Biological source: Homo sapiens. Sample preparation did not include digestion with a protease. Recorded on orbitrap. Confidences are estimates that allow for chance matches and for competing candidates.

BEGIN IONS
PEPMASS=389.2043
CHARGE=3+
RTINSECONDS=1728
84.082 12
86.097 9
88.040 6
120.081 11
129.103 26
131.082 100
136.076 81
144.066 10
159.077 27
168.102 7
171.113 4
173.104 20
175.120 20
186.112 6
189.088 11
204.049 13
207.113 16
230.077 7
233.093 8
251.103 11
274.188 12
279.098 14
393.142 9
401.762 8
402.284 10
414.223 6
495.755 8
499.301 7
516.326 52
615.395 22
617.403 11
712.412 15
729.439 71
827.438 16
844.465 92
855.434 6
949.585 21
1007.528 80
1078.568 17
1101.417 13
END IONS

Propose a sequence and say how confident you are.
SAYDNVNKVR
Estimated confidence: confident
Close rivals: nothing close

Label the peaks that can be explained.
131.08 [a2]; 844.47 [y7]; 136.08 [imm Y]; 1007.53 [y8]; 729.44 [y6]; 516.33 [y4]; 159.08 [b2]; 615.40 [y5]; 175.12 [y1]; 1078.57 [y9]; 827.44 [y7-NH3]; 712.41 [y6-NH3]; 279.10 [int(YD)]; 274.19 [y2]; 84.08 [imm K-NH3]; 251.10 [int(YD-CO)]; 402.28 [y3]; 393.14 [int(YDN)]; 495.76 [y8-NH3++]; 230.08 [int(DN)]; 499.30 [y4-NH3]; 414.22 [y7-NH3++]; 88.04 [imm D]

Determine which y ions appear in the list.
y1, y2, y3, y4, y5, y6, y7, y8 and y9.

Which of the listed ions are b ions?
b2.